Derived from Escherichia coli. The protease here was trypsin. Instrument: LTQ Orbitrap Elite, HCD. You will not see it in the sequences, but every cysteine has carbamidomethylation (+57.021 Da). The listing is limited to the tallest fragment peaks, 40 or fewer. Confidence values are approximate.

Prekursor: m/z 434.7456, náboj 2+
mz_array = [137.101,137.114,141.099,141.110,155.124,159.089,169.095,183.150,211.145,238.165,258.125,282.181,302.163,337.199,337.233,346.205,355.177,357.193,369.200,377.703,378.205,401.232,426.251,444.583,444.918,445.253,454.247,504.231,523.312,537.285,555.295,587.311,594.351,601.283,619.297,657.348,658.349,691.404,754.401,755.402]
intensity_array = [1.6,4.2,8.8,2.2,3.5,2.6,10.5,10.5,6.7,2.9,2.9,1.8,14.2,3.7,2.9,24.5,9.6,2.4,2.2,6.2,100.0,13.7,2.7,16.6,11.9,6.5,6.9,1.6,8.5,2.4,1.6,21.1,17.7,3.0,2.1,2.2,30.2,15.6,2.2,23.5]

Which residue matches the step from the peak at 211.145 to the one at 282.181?
The gap comes to 71.036. The residue that fits is alanine (A), residue mass 71.037.

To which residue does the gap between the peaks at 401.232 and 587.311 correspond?
Gap: 186.079 | Match: tryptophan (W) | Residue mass: 186.079

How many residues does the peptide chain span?
7 residues long.

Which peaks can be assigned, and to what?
[(302.163, "y2 +M[Oxidation]K[Label:13C(6)15N(2)]"), (401.232, "y3 +V"), (587.311, "y4 +W"), (658.349, "y5 +A"), (755.402, "y6 +P"), (378.205, "y6 2+"), (211.145, "b2 +LP"), (282.181, "b3 +A"), (137.114, "y1-H2O"), (238.165, "y2-CH4SO"), (337.233, "y3-CH4SO"), (523.312, "y4-CH4SO"), (594.351, "y5-CH4SO"), (691.404, "y6-CH4SO"), (346.205, "y6-CH4SO 2+"), (183.150, "a2"), (141.099, "internal PA-CO"), (169.095, "internal PA"), (258.125, "internal AW"), (355.177, "internal PAW"), (357.193, "internal AWV"), (454.247, "internal PAWV"), (504.231, "internal AWVM[Oxidation]"), (601.283, "internal PAWVM[Oxidation]")]

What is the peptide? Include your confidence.
LPAWVM[Oxidation]K[Label:13C(6)15N(2)]
Confidence: firm, 99%
Runners-up: -

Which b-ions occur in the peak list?
b2 and b3.

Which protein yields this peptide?
Inhibitor of vertebrate lysozyme (ivy, P0AD60), residues 56 to 62; number of other genes with the same peptide: 1.

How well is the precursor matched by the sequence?
We calculate m/z 434.7457, so the error is -0.2 ppm.